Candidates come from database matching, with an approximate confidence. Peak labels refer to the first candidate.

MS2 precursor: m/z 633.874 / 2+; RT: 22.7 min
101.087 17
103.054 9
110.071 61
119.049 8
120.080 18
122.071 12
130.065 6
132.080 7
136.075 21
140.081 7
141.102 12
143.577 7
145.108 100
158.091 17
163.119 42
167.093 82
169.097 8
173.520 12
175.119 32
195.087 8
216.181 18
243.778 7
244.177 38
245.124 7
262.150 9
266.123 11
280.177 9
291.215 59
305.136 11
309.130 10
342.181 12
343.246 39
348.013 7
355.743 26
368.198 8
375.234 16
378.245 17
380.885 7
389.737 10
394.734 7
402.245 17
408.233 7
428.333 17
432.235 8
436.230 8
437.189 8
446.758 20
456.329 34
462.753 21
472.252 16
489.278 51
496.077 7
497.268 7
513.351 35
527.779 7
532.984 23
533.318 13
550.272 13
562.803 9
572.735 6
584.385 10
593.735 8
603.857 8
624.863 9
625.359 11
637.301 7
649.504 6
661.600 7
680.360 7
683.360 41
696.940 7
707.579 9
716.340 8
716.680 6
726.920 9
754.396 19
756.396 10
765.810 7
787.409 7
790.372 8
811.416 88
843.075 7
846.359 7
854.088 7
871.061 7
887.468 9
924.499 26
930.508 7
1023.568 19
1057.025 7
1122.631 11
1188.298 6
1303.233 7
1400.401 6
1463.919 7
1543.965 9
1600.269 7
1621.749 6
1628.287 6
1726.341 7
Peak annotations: 175.12 y1+ +R, 262.15 y2+ +S, 375.23 y3+ +I, 811.42 y8+, 924.50 y9+ +L, 462.75 y9++, 1023.57 y10+ +V, 244.18 b1+ +(+144.10)-V, 343.25 b2+ +V, 456.33 b3+ +L, 446.76 b8++, 158.09 y1-NH3+, 245.12 y2-NH3+, 216.18 a1+, 428.33 a3+, 624.86 precursor-H2O++, 625.36 precursor-NH3++, 309.13 int(HGN), 110.07 imm. H, 145.11 tag ion
Rank 1: (+144.10)-VVLHGNAGISR
How sure: likely
Not ruled out: (+144.10)-VLVHGNAGISR [long shot]
Observed mass: 1265.733 Da

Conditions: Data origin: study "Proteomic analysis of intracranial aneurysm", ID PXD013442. Derived from Homo sapiens. The proteins had been digested by trypsin. The spectra come from LTQ Orbitrap, and fragmentation was by HCD.